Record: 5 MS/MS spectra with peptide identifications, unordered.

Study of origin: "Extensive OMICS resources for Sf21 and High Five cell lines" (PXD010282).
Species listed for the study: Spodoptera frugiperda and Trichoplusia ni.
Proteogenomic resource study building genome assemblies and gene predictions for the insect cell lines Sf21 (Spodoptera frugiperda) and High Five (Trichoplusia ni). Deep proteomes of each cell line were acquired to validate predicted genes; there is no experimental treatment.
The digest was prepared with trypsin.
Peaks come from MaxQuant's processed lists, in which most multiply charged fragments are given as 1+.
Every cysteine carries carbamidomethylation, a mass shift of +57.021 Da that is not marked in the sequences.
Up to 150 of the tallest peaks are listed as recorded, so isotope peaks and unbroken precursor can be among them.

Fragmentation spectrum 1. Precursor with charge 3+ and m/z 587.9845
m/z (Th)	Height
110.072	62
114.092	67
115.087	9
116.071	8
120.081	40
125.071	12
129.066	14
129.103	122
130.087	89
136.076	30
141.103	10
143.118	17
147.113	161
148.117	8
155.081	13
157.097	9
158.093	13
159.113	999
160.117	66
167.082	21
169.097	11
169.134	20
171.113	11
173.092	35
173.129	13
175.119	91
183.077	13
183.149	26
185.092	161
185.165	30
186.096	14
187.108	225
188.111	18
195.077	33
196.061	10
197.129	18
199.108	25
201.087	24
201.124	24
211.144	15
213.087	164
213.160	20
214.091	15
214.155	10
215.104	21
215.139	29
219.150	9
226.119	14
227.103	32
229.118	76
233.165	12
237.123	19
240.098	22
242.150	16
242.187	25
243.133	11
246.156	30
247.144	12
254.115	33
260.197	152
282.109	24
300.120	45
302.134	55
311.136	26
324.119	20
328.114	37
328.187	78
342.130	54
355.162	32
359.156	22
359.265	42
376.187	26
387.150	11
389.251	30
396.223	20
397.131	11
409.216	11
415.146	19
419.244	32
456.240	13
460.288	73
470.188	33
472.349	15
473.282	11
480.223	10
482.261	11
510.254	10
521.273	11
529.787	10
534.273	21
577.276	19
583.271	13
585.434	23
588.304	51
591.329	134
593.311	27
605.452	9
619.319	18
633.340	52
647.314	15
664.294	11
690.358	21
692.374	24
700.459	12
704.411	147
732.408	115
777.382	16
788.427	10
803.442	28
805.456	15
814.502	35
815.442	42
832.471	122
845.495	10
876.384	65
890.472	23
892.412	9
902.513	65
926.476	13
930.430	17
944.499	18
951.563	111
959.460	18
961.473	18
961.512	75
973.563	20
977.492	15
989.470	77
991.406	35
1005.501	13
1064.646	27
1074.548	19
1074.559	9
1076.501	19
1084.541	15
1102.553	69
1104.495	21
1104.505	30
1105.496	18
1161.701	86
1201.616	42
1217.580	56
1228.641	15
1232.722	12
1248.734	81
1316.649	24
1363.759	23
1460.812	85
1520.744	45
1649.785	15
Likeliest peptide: SVDPDSPLHNDLLVLK [99%]
What each peak is: 147.11 [y1], 260.20 [y2], 359.27 [y3], 472.35 [y4], 585.43 [y5], 700.46 [y6], 814.50 [y7], 951.56 [y8], 1064.65 [y9], 1161.70 [y10], 1248.73 [y11], 1363.76 [y12], 1460.81 [y13], 788.43 [y14++], 187.11 [b2], 302.13 [b3], 129.10 [y1-H2O], 130.09 [y1-NH3], 242.19 [y2-H2O], 169.10 [b2-H2O], 930.43 [b9-H2O], 159.11 [a2], 282.11 [int(PDS-H2O)], 300.12 [int(PDS)], 328.11 [int(DPD)], 415.15 [int(DPDS)], 480.22 [int(LHND)], 510.25 [int(PDSPL)], 577.28 [int(PLHND)], 647.31 [int(PDSPLH)], 690.36 [int(PLHNDL)], 110.07 [imm. H], 148.12 [y1 isotope], 160.12 [a2 isotope], 188.11 [b2 isotope]

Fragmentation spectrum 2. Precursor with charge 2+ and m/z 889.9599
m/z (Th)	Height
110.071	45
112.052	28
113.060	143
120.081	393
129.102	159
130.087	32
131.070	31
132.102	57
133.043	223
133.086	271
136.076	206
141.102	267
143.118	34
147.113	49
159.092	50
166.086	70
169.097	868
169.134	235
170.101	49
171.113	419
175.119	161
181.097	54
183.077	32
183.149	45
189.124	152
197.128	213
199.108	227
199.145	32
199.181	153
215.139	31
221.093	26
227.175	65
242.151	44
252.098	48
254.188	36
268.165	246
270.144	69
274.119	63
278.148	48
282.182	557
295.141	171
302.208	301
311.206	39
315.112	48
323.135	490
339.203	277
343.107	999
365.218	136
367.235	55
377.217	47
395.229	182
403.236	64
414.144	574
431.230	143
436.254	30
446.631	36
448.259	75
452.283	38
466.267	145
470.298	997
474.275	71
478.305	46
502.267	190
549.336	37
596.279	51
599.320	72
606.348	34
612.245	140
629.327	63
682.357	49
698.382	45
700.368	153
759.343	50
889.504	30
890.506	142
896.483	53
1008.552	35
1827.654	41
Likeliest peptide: [Gln->pyro-Glu]-QACAPTPVAYAPVPALGL [90%]
What each peak is: 132.10 [y1], 189.12 [y2], 302.21 [y3], 470.30 [y5], 183.08 [b2], 343.11 [b3], 414.14 [b4], 612.25 [b6], 171.11 [y2-H2O], 315.11 [a3], 242.15 [int(ALG)], 268.17 [int(PVA)], 270.14 [int(APT)], 282.18 [int(PAL)], 339.20 [int(PALG)], 365.22 [int(APVP)], 395.23 [int(PTPV)], 431.23 [int(PVAY)], 466.27 [int(PTPVA)], 478.31 [int(PVPAL)], 502.27 [int(PVAYA)], 599.32 [int(PVAYAP)], 629.33 [int(PTPVAY)], 133.04 [imm. C(cam)], 136.08 [imm. Y]

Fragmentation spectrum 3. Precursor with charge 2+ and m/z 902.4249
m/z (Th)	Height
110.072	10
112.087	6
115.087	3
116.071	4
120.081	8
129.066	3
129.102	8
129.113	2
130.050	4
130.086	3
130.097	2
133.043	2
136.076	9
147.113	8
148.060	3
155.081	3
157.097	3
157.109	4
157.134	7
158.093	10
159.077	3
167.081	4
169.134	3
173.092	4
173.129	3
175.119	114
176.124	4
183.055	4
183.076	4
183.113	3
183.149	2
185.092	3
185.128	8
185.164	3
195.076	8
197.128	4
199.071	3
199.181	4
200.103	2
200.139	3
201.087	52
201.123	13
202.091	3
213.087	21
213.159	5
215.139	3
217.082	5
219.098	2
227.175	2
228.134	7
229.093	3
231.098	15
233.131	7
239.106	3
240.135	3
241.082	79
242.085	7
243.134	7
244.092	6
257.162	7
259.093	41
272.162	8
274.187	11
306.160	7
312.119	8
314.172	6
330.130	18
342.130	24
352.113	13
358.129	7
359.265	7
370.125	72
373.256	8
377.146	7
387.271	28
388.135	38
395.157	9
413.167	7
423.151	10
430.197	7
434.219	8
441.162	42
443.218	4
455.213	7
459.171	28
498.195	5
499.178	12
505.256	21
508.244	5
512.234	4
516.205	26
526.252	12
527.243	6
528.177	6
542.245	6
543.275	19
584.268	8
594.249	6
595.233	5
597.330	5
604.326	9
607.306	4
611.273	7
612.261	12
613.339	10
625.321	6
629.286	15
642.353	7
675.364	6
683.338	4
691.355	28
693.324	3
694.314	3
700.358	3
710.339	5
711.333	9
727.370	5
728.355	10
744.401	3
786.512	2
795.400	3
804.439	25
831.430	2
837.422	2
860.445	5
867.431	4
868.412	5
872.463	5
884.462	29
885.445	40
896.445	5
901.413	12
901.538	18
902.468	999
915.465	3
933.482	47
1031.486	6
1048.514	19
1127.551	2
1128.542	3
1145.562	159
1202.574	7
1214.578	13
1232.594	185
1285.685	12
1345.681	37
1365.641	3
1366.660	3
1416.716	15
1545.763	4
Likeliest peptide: EEEAISPDELSVAQMR [99%]
What each peak is: 175.12 [y1], 306.16 [y2], 434.22 [y3], 505.26 [y4], 604.33 [y5], 691.36 [y6], 804.44 [y7], 933.48 [y8], 1048.51 [y9], 1145.56 [y10], 1232.59 [y11], 1345.68 [y12], 1416.72 [y13], 1545.76 [y14], 259.09 [b2], 388.14 [b3], 459.17 [b4], 157.11 [y1-H2O], 158.09 [y1-NH3], 915.47 [y8-H2O], 1031.49 [y9-NH3], 1127.55 [y10-H2O], 1128.54 [y10-NH3], 1214.58 [y11-H2O], 241.08 [b2-H2O], 370.13 [b3-H2O], 441.16 [b4-H2O], 231.10 [a2], 157.10 [int(SP-CO)], 157.13 [int(AI-CO)], 167.08 [int(SP-H2O)], 173.09 [int(EA-CO)], 173.13 [int(IS-CO)], 183.08 [int(EA-H2O)], 183.11 [int(IS-H2O)], 185.09 [int(SP)], 185.13 [int(AI)], 200.10 [int(AQ)], 201.09 [int(EA)], 201.12 [int(IS)], 213.09 [int(PD)], 215.14 [int(EL-CO)], 243.13 [int(EL)], 272.16 [int(AIS)], 312.12 [int(EEA-H2O)], 314.17 [int(EAI)], 330.13 [int(EEA)], 342.13 [int(PDE)], 455.21 [int(PDEL)], 542.25 [int(PDELS)], 112.09 [imm. R-NH3], 129.11 [imm. R], 176.12 [y1 isotope], 202.09 [int(EA) isotope], 242.09 [b2-H2O isotope]

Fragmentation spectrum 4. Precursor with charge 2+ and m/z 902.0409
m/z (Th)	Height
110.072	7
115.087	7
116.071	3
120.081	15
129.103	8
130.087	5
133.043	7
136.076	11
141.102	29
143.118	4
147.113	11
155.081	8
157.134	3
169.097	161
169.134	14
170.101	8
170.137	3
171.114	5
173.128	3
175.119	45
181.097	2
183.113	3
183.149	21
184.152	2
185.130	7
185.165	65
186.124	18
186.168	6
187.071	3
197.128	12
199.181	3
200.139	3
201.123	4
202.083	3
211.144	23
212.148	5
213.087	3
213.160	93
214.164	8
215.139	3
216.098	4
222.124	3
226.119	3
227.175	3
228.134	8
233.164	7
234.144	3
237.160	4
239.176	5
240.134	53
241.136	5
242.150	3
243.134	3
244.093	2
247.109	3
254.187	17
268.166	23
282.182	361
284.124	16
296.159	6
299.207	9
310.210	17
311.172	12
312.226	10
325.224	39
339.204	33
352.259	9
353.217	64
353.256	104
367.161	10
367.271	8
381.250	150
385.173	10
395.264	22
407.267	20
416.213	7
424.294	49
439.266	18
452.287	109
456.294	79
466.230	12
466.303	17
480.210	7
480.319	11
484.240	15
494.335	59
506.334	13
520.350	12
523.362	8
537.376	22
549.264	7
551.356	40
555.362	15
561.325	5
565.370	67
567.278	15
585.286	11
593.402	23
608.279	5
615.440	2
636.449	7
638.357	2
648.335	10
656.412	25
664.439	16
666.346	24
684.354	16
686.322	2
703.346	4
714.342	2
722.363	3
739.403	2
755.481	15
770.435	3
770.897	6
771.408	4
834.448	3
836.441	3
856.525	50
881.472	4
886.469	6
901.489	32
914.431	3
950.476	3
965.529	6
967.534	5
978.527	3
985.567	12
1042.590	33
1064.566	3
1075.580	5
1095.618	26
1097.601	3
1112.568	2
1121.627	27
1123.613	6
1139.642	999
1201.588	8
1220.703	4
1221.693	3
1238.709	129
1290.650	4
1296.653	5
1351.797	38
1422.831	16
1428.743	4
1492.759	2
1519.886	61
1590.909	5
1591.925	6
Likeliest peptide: IVAPALVPGETVTVPALR [99%]
What each peak is: 175.12 [y1], 456.29 [y4], 555.36 [y5], 656.41 [y6], 755.48 [y7], 856.53 [y8], 985.57 [y9], 1042.59 [y10], 1139.64 [y11], 1238.71 [y12], 1351.80 [y13], 1422.83 [y14], 1519.89 [y15], 1590.91 [y16], 213.16 [b2], 381.25 [b4], 452.29 [b5], 565.37 [b6], 664.44 [b7], 439.27 [y4-NH3], 1121.63 [y11-H2O], 561.33 [y11-H2O++], 1220.70 [y12-H2O], 185.17 [a2], 353.26 [a4], 424.29 [a5], 537.38 [a6], 636.45 [a7], 141.10 [int(AP-CO)], 143.12 [int(VA-CO)], 155.08 [int(PG)], 157.13 [int(AL-CO)], 169.10 [int(AP)], 169.13 [int(VP-CO)], 171.11 [int(VA)], 173.13 [int(TV-CO)], 183.11 [int(TV-H2O)], 185.13 [int(AL)], 187.07 [int(GE)], 197.13 [int(VP)], 201.12 [int(TV)], 240.13 [int(APA)], 268.17 [int(VAP)], 282.18 [int(PAL)], 284.12 [int(PGE)], 310.21 [int(LVP)], 339.20 [int(VAPA)], 353.22 [int(APAL)], 385.17 [int(PGET)], 484.24 [int(PGETV)], 585.29 [int(PGETVT)], 170.10 [int(AP) isotope], 170.14 [int(VP-CO) isotope], 186.17 [a2 isotope], 214.16 [b2 isotope], 241.14 [int(APA) isotope], 1591.93 [y16 isotope]

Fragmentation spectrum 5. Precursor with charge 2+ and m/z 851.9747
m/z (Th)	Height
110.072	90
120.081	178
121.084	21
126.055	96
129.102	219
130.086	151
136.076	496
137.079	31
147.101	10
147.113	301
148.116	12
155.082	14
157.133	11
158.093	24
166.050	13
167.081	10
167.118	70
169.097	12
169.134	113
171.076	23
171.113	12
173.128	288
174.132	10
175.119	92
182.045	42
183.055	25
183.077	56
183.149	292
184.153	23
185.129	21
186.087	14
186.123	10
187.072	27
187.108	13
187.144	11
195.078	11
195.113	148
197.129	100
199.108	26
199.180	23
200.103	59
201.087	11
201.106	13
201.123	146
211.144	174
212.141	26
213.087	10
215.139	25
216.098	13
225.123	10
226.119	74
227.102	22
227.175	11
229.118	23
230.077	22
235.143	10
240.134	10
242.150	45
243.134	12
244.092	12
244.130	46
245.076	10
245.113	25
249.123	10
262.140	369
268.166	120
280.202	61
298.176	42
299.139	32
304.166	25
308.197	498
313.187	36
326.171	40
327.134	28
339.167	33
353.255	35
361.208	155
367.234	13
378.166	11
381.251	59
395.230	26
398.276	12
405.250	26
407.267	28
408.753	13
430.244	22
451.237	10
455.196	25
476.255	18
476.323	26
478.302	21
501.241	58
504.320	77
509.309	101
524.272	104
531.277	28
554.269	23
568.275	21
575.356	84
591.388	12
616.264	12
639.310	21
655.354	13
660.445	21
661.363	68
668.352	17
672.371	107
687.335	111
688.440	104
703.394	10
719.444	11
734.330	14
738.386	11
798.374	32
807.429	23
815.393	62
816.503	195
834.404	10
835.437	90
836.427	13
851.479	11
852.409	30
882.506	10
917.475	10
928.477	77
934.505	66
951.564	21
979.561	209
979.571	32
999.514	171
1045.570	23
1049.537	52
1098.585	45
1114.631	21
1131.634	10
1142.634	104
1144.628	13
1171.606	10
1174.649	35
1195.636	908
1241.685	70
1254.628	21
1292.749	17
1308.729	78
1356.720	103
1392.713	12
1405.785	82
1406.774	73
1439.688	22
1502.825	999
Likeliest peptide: SLPPLPVALQYYVDK [99%]
What each peak is: 147.11 [y1], 262.14 [y2], 361.21 [y3], 524.27 [y4], 687.34 [y5], 815.39 [y6], 928.48 [y7], 999.51 [y8], 1098.59 [y9], 1195.64 [y10], 1308.73 [y11], 1405.79 [y12], 703.39 [y12++], 1502.83 [y13], 201.12 [b2], 298.18 [b3], 395.23 [b4], 129.10 [y1-H2O], 130.09 [y1-NH3], 244.13 [y2-H2O], 245.11 [y2-NH3], 798.37 [y6-NH3], 173.13 [a2], 367.23 [a4], 157.13 [int(AL-CO)], 167.12 [int(PP-CO)], 169.13 [int(PV-CO)], 171.11 [int(VA)], 183.15 [int(LP-CO)], 185.13 [int(AL)], 195.11 [int(PP)], 197.13 [int(PV)], 211.14 [int(LP)], 242.15 [int(LQ)], 268.17 [int(PVA)], 299.14 [int(YY-CO)], 308.20 [int(LPP)], 313.19 [int(ALQ)], 327.13 [int(YY)], 378.17 [int(YVD)], 381.25 [int(LPVA)], 405.25 [int(PPLP)], 407.27 [int(PLPV)], 478.30 [int(PLPVA)], 504.32 [int(PPLPV)], 509.31 [int(PVALQ)], 568.28 [int(LQYY)], 575.36 [int(PPLPVA)], 591.39 [int(PLPVAL)], 672.37 [int(PVALQY)], 136.08 [imm. Y], 137.08 [imm. Y isotope], 148.12 [y1 isotope], 174.13 [a2 isotope], 184.15 [int(LP-CO) isotope]